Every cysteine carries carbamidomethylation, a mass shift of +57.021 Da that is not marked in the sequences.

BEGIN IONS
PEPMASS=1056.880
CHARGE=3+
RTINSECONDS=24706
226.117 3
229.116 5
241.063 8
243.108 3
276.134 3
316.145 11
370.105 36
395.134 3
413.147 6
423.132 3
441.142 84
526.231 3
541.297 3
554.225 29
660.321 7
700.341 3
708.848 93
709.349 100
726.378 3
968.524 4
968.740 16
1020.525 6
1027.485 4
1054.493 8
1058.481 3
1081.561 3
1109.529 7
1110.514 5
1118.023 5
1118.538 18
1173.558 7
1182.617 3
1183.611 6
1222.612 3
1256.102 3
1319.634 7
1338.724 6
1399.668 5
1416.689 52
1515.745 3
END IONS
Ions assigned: 229.116 (VE internal), 243.108 (b(3)), 660.321 (y(12)++), 700.341 (y(13)-NH3++), 708.848 (y(13)++), 709.349 (b(7)-NH3), 726.378 (b(7)), 1020.525 (y(9)), 1118.538 (y(10)-NH3), 1182.617 (b(11)), 1222.612 (b(12)-NH3), 1319.634 (y(12)), 1338.724 (b(13)), 1399.668 (y(13)-NH3), 1416.689 (y(13)), 1515.745 (y(14))
Leading candidate: GQGLQEILELTGVSVEVPPSDSNSETITLR
Match confidence: 90%
Mods: none
Intensity explained: 55%
Backbone bonds with an ion: 8 of 29
From protein: K Homology domain-containing protein (TRIADDRAFT_26766, B3S083)
Order not fixed by the main ion series: G1-G3, L4-I7, L8-T11, G12-V13, S14-E16, P19-D21, S22-R30

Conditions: The sample is from Trichoplax sp. H2. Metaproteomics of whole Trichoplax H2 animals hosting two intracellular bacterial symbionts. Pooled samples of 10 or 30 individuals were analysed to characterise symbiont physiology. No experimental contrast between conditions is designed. Sample conditions: material: whole animals. The peptides result from digestion with trypsin. MS instrument: Q Exactive | fragmentation: HCD.